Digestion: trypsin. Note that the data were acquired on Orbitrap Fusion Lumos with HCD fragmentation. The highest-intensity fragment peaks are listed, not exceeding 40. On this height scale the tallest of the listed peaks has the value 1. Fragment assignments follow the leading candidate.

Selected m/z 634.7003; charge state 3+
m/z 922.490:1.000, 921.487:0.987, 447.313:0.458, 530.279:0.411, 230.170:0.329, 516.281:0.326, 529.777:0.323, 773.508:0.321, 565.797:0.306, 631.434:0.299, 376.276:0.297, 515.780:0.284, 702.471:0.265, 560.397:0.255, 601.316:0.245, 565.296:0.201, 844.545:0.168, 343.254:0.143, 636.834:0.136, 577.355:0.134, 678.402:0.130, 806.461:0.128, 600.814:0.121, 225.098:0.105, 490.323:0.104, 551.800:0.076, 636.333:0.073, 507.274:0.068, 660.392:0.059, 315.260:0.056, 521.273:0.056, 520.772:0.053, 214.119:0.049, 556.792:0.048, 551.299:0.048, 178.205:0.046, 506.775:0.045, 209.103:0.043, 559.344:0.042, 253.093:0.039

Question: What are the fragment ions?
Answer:
- b6 isotope, 922.490
- b6, 921.487
- y2, 447.313
- b7++ isotope, 530.279
- tag ion, 230.170
- b7++, 529.777
- y6, 773.508
- y4, 631.434
- y1, 376.276
- y5, 702.471
- y3, 560.397
- b8++, 565.296
- y7, 844.545
- b1, 343.254
- b3, 577.355
- b4, 678.402
- b5, 806.461
- b9++, 600.814
- int(DH-CO), 225.098
- b2, 490.323
- b10++, 636.333
- b4-H2O, 660.392
- a1, 315.260
- b7-H2O++ isotope, 521.273
- b7-H2O++, 520.772
- int(AAA), 214.119
- int(HA), 209.103
- b3-H2O, 559.344
- int(DH), 253.093

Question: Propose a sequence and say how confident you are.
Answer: (tmt)-IFSTQDHAAAAIAK(tmt) (99%)

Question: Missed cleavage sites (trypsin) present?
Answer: It has none.

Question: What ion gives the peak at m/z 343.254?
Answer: At m/z 343.254: b1, corresponding to the first residue (I), charge 1+.